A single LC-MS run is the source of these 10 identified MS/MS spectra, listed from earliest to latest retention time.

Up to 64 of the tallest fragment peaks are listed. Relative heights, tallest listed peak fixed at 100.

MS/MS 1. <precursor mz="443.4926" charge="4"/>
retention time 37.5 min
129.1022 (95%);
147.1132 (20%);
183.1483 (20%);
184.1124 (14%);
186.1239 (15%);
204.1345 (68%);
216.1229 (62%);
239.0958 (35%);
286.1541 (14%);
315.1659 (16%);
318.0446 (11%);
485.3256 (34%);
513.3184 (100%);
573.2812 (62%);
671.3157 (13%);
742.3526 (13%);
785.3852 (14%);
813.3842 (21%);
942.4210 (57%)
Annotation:
147.1132  y1
204.1345  y2
573.2812  y11(2+)
513.3184  b4
129.1022  y1-H2O
186.1239  y2-H2O
315.1659  y3-H2O
485.3256  a4
Leading candidate: KVWVIGVDRDQAAEGK
Confidence: 0.90
PTMs: none | Share of listed intensity explained: 60% | Backbone bonds with an ion: 4 of 15 | Residues the ladder does not order: K1-V4, G6-E14

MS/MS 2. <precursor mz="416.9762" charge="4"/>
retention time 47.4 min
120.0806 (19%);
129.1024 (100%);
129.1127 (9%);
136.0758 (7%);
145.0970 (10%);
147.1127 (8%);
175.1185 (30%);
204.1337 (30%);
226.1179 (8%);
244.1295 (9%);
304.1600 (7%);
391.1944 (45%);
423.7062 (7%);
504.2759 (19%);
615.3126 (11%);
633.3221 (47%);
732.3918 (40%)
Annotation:
175.1185  y1
304.1600  y2
391.1944  y3
504.2759  y4
633.3221  y5
732.3918  y6
244.1295  y4-NH3(2+)
615.3126  y5-H2O
145.0970  a2
120.0806  immonium F
129.1127  immonium R
Leading candidate: TAKEFLDKVELSER
Confidence: 0.90
PTMs: none | Share of listed intensity explained: 61% | Backbone bonds with an ion: 6 of 13 | Residues the ladder does not order: T1-K8

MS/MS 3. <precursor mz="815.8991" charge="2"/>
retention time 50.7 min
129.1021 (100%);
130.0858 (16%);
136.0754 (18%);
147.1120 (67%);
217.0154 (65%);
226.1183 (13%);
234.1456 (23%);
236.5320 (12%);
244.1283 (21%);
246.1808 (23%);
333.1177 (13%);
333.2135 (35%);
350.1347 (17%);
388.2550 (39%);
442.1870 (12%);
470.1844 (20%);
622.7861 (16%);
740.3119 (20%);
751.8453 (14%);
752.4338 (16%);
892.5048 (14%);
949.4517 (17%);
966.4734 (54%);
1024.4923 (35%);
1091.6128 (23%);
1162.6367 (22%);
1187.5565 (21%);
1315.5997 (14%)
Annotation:
147.1120  y1
234.1456  y2
333.2135  y3
1024.4923  y9
1187.5565  y10
949.4517  b8
129.1021  y1-H2O
130.0858  y1-NH3
350.1347  internal-FSD
136.0754  immonium Y
Leading candidate: LSDKYNEVFSDVSK
Confidence: 0.90
PTMs: none | Share of listed intensity explained: 46% | Backbone bonds with an ion: 6 of 13 | Residues the ladder does not order: L1-K4, N6-V8, F9-D11

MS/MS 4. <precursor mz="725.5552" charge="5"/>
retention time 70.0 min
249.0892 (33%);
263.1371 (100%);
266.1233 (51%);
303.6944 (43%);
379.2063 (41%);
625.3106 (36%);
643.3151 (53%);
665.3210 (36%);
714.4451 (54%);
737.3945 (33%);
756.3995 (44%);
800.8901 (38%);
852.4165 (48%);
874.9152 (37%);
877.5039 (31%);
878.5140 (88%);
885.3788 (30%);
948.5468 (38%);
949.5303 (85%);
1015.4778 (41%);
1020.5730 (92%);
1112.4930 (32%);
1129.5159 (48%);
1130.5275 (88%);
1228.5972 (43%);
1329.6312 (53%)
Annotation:
737.3945  y6
852.4165  y7
1015.4778  y8
1129.5159  y9
1228.5972  y10
1329.6312  y11
665.3210  y11(2+)
800.8901  y14(2+)
266.1233  b3
379.2063  b4
643.3151  b6
756.3995  b7
874.9152  b17(2+)
1112.4930  y9-NH3
625.3106  b6-H2O
Leading candidate: AGHLTYIGNAEVGHDVNFGAGTITVNYDGQNKYK
Confidence: 0.90
PTMs: none | Share of listed intensity explained: 48% | Backbone bonds with an ion: 12 of 33 | Residues the ladder does not order: A1-H3, T5-Y6, G8-N17, F18-A20, G21-I23, G29-K34

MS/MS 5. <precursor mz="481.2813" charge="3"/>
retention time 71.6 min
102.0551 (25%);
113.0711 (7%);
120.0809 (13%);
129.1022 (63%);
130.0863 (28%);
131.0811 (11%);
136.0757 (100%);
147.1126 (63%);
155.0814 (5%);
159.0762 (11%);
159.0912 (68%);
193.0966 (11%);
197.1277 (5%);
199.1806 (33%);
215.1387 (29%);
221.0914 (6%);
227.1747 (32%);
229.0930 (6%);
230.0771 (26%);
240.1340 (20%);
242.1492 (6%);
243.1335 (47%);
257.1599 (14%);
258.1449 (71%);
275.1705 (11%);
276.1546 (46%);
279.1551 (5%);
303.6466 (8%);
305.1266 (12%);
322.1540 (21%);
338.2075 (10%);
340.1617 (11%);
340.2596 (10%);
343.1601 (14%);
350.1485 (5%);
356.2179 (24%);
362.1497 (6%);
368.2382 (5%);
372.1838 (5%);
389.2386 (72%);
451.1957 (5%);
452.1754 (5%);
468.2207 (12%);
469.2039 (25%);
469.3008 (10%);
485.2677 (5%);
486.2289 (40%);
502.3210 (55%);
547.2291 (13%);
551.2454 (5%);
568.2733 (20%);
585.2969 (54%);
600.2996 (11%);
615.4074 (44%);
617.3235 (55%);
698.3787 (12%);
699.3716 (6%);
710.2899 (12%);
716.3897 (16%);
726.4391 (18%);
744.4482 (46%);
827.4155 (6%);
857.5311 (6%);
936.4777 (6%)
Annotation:
147.1126  y1
276.1546  y2
389.2386  y3
502.3210  y4
615.4074  y5
744.4482  y6
857.5311  y7
229.0930  b2
486.2289  b4
585.2969  b5
698.3787  b6
827.4155  b7
129.1022  y1-H2O
130.0863  y1-NH3
258.1449  y2-H2O
726.4391  y6-H2O
340.1617  b3-NH3
468.2207  b4-H2O
469.2039  b4-NH3
568.2733  b5-NH3
199.1806  internal-LI-CO
215.1387  internal-LE-CO
227.1747  internal-LI
243.1335  internal-LE
338.2075  internal-LEL-H2O
340.2596  internal-LIL
356.2179  internal-LEL
372.1838  internal-NKE
469.3008  internal-LELI
102.0551  immonium E
Leading candidate: NNKEVLELILEK
Confidence: 0.99
PTMs: none | Share of listed intensity explained: 64% | Backbone bonds with an ion: 9 of 11 | Residues the ladder does not order: K3-E4

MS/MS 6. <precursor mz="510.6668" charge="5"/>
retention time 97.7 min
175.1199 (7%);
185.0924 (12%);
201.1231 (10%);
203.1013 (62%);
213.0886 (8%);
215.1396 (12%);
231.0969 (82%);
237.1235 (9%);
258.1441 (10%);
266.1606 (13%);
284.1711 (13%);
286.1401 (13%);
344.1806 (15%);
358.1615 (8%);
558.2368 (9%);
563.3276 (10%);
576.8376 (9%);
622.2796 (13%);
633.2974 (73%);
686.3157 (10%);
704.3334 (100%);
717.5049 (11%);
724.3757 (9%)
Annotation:
284.1711  y2
633.2974  y5
704.3334  y6
231.0969  b2
344.1806  b3
266.1606  y2-H2O
213.0886  b2-H2O
203.1013  a2
215.1396  internal-IT
258.1441  internal-KE
286.1401  internal-LDG
358.1615  internal-ELD
Leading candidate: TELFDKIKEITELDGIAGYEHK
Confidence: 0.90
PTMs: none | Share of listed intensity explained: 79% | Backbone bonds with an ion: 5 of 21 | Residues the ladder does not order: T1-E2, F4-I16, G18-E20, H21-K22

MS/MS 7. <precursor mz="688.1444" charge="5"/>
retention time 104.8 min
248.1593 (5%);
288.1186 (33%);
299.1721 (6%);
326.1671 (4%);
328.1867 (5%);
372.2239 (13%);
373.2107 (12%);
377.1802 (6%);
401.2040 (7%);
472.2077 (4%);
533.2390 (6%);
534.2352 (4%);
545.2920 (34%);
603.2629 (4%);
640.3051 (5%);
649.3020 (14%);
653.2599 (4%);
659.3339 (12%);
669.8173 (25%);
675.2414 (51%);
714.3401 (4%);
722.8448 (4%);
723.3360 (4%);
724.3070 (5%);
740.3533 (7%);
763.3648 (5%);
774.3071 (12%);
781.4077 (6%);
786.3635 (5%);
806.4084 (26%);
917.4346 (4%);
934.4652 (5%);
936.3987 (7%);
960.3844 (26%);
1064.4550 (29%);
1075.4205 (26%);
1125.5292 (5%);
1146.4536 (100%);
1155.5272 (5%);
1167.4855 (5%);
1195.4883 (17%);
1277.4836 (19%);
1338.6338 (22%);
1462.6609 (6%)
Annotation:
248.1593  y2
545.2920  y5
659.3339  y6
806.4084  y7
934.4652  y8
1338.6338  y12
669.8173  y12(2+)
288.1186  b3
401.2040  b4
1462.6609  b14
917.4346  y8-NH3
649.3020  b13-H2O(2+)
722.8448  b14-H2O(2+)
723.3360  b14-NH3(2+)
373.2107  a4
328.1867  internal-LVD
Leading candidate: TADLPAGRDETTSFVLVDPLPSGYQFNPEATK
Confidence: 0.90
PTMs: none | Share of listed intensity explained: 36% | Backbone bonds with an ion: 9 of 31 | Residues the ladder does not order: T1-D3, P5-F14, V15-L20, P21-Y24, P28-A30, T31-K32

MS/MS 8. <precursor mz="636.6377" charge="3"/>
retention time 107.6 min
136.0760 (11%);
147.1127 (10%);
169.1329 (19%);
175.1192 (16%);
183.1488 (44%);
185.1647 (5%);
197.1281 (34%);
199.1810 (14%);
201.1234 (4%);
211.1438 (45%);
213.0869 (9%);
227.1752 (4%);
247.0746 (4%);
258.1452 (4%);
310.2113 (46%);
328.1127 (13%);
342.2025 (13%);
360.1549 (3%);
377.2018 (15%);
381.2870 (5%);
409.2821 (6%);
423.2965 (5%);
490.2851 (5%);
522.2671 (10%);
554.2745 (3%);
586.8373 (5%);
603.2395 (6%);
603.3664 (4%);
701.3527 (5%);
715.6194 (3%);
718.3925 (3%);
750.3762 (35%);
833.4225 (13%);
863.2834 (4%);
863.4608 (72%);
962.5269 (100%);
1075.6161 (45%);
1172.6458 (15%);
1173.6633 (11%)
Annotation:
147.1127  y1
377.2018  y3
490.2851  y4
603.3664  y5
718.3925  y6
833.4225  y7
227.1752  b2
342.2025  b3
554.2745  b5
701.3527  b6
258.1452  y2-H2O
199.1810  a2
Leading candidate: LLDPDFQDMDDIITEK
Confidence: 0.90
PTMs: none | Share of listed intensity explained: 14% | Backbone bonds with an ion: 10 of 15 | Residues the ladder does not order: P4-D5, Q7-M9, T14-E15
Probable co-eluting peptide: VPIVLDIFAER [z=2] - y1 175.1192, b2 197.1281, b3 310.2113, b4 409.2821, y4 522.2671, y6 750.3762, y7 863.4608, y8 962.5269, y9 1075.6161

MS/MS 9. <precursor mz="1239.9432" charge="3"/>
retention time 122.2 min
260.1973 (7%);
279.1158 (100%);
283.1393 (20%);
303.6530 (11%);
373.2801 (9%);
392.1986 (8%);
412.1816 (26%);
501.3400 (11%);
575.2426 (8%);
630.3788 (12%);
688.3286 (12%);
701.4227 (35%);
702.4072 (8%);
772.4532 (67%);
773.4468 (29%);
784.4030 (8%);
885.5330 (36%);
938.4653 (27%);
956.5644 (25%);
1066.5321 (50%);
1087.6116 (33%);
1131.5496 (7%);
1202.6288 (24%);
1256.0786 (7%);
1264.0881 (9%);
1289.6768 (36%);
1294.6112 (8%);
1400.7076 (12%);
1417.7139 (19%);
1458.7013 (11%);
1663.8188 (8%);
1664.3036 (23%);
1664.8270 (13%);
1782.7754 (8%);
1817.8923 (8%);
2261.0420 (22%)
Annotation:
260.1973  y2
373.2801  y3
501.3400  y4
630.3788  y5
701.4227  y6
772.4532  y7
885.5330  y8
956.5644  y9
1087.6116  y10
1202.6288  y11
1289.6768  y12
1417.7139  y13
1817.8923  y18
1663.8188  y32(2+)
279.1158  b2
392.1986  b3
1400.7076  y13-NH3
283.1393  internal-PNA
412.1816  internal-PNAE
575.2426  internal-PNAEY
688.3286  internal-PNAEYL
Leading candidate: FMLPNAEYLIHQPMGGTGGGTQQSDMAIAAEQLLK
Confidence: 0.90
PTMs: none | Share of listed intensity explained: 68% | Backbone bonds with an ion: 15 of 34 | Residues the ladder does not order: F1-M2, P4-T17, G18-Q22, L34-K35

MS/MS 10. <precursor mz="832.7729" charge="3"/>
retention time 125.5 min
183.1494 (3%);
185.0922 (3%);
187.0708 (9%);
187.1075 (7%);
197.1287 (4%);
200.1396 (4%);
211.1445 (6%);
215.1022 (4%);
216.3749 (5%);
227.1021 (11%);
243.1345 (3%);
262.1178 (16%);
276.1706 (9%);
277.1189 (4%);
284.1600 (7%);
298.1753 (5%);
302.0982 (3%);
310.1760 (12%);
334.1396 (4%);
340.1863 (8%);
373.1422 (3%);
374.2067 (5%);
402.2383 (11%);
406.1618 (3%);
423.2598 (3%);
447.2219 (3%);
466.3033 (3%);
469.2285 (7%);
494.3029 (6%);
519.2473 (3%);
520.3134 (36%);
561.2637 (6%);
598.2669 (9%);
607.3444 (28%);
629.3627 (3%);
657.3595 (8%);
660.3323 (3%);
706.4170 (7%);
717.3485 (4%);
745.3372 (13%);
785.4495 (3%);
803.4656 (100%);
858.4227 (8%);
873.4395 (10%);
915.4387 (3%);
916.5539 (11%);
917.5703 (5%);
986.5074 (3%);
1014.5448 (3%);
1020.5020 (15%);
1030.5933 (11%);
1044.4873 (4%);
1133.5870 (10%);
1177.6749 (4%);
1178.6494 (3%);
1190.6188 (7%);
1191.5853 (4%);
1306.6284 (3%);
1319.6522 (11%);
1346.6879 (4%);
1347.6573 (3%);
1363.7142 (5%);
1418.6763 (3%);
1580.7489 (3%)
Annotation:
310.1760  y2
423.2598  y3
520.3134  y4
607.3444  y5
706.4170  y6
803.4656  y7
402.2383  y7(2+)
916.5539  y8
1030.5933  y9
1177.6749  y10
1363.7142  y12
276.1706  b2
873.4395  b7
1020.5020  b8
1133.5870  b9
1190.6188  b10
1319.6522  b11
660.3323  b11(2+)
1580.7489  b13
785.4495  y7-H2O
1346.6879  y12-NH3
183.1494  internal-LP-CO
185.0922  internal-SP
187.0708  internal-GE
187.1075  internal-VS
197.1287  internal-PV
211.1445  internal-LP
227.1021  internal-PE
243.1345  internal-EI
262.1178  internal-FN
277.1189  internal-EF
284.1600  internal-PVS
298.1753  internal-SPL
334.1396  internal-GEF
340.1863  internal-PEI
374.2067  internal-PLY
406.1618  internal-EEF
447.2219  internal-EFIG
469.2285  internal-PEIE
519.2473  internal-IEEF
657.3595  internal-PVSPLY
745.3372  internal-PEIEEF
Leading candidate: FKPEIEEFIGEFNLPVSPLYK
Confidence: 0.99
PTMs: none | Share of listed intensity explained: 83% | Backbone bonds with an ion: 14 of 20 | Residues the ladder does not order: F1-K2, P3-E7, Y20-K21

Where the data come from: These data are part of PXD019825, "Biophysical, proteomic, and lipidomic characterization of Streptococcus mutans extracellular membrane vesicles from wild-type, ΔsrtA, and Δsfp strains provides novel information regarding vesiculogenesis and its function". Derived from Streptococcus mutans serotype C. Experimental condition: material: cytoplasmic membrane; medium: Terleckyj defined medium; genotype: srtA deletion. Protease for the digest: trypsin. Measured on Q Exactive HF.